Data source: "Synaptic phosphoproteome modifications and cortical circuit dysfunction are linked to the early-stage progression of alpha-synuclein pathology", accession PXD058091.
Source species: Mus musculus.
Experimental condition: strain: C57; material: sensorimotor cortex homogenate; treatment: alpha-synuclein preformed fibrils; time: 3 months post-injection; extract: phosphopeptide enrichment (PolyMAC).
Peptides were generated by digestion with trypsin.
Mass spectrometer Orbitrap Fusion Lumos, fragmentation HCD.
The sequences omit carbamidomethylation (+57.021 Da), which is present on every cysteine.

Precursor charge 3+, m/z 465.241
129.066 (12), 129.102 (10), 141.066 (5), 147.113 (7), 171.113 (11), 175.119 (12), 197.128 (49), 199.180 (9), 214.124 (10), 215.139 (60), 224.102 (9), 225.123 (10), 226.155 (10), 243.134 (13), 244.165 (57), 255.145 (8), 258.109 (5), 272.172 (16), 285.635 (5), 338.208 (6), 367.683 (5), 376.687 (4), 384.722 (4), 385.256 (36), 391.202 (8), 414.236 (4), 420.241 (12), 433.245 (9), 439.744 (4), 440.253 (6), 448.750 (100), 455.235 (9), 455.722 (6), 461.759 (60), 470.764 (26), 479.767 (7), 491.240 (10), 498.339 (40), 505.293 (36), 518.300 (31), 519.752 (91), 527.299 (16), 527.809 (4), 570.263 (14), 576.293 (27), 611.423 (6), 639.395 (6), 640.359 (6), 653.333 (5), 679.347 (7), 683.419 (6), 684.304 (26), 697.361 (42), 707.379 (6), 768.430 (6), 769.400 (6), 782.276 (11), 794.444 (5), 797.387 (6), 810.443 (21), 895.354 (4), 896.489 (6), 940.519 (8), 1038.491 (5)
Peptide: ELLGAELRTS[+79.9663]PK
Est. probability: 0.90
Other possibilities: ELLGAELRT[+79.9663]SPK (0.10)
Positional isomers that this scan does not fully resolve.
Mods: phosphorylation on S10
Formula: C57H101N16O22P
Theoretical neutral mass: 1392.7014 Da
Explained intensity: 39%
Bonds covered: 7 of 11
From protein: Arf-GAP with GTPase, ANK repeat and PH domain-containing protein 2 (Agap2, Q3UHD9)
Protein's organism: Mus musculus
Measured neutral mass: 1392.701 Da
Residues the ladder does not order: E1-L2, L7-S10
Ions assigned, assuming the first:
* 147.113 = y1
* 244.165 = y2
* 391.202 = y6++
* 455.722 = y7++
* 491.240 = y8++
* 1038.491 = y9
* 519.752 = y9++
* 576.293 = y10++
* 243.134 = b2
* 129.102 = y1-H2O
* 226.155 = y2-H2O
* 414.236 = y4-H3PO4
* 683.419 = y6-H3PO4
* 940.519 = y9-H3PO4
* 470.764 = y9-H3PO4++
* 225.123 = b2-H2O
* 338.208 = b3-H2O
* 433.245 = b8-NH3++
* 215.139 = a2
* 697.361 = precursor++
* 258.109 = int. GAE